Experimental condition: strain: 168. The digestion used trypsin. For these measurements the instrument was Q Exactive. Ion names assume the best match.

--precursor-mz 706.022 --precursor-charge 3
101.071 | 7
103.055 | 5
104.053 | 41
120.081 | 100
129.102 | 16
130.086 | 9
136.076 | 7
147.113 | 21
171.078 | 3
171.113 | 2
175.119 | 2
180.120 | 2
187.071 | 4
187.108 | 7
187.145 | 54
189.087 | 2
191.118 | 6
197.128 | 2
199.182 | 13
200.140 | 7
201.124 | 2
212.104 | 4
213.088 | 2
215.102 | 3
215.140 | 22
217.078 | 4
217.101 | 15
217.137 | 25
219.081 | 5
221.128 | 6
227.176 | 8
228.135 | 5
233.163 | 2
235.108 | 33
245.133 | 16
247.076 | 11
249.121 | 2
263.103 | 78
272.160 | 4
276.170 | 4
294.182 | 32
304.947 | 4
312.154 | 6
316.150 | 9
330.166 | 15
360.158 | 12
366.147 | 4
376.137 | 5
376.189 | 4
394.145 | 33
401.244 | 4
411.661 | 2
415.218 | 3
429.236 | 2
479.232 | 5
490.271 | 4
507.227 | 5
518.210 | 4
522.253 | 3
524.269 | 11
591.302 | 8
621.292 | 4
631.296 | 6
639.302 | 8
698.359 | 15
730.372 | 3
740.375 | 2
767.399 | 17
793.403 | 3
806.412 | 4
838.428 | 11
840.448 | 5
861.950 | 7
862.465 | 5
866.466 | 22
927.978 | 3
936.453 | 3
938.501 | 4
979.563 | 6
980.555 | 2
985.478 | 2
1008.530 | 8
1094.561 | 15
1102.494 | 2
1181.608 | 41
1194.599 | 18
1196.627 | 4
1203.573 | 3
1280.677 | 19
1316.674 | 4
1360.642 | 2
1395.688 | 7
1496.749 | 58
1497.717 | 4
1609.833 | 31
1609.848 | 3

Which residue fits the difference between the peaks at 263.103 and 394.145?
Spacing 131.042 -> methionine (M), residue mass 131.040.

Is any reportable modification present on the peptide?
No, none.

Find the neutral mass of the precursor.
It comes to 2115.044 Da, via (m/z − 1.00728) × 3.

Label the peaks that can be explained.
[(104.053, "immonium M"), (120.081, "immonium F"), (129.102, "y1-H2O"), (130.086, "y1-NH3"), (147.113, "y1"), (187.108, "internal VS"), (187.145, "internal LT-CO"), (197.128, "internal LT-H2O"), (199.182, "internal LL-CO"), (215.102, "internal DV"), (215.140, "internal LT"), (217.137, "internal ML-CO"), (219.081, "internal DM-CO"), (227.176, "internal LL"), (235.108, "a2"), (245.133, "internal ML"), (247.076, "internal DM"), (263.103, "b2"), (276.170, "y2-H2O"), (294.182, "y2"), (312.154, "internal LTD-H2O"), (316.150, "internal TDV"), (330.166, "internal LTD"), (360.158, "internal DML"), (366.147, "a3"), (376.137, "b3-H2O"), (394.145, "b3"), (415.218, "internal VSDI"), (429.236, "internal LTDV"), (479.232, "a4"), (490.271, "y8 2+"), (507.227, "b4"), (524.269, "y4"), (591.302, "y10 2+"), (621.292, "y5-H2O"), (639.302, "y5"), (698.359, "y12 2+"), (730.372, "b13-H2O 2+"), (740.375, "y13-NH3 2+"), (767.399, "y6"), (838.428, "b15-H2O 2+"), (861.950, "y15 2+"), (866.466, "y7"), (979.563, "y8"), (985.478, "b17 2+"), (1094.561, "y9"), (1181.608, "y10"), (1280.677, "y11"), (1395.688, "y12"), (1496.749, "y13"), (1609.833, "y14")]

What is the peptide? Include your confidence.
{"FDMLLTDVSDIVKDTEFK": 0.99}

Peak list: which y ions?
y1, y2, y4, y5, y6, y7, y8, y9, y10, y11, y12, y13, y14 and y15.

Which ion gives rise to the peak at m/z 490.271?
Peak at m/z 490.271, assigned y8 2+: the last 8 residues (IVKDTEFK), charge 2+.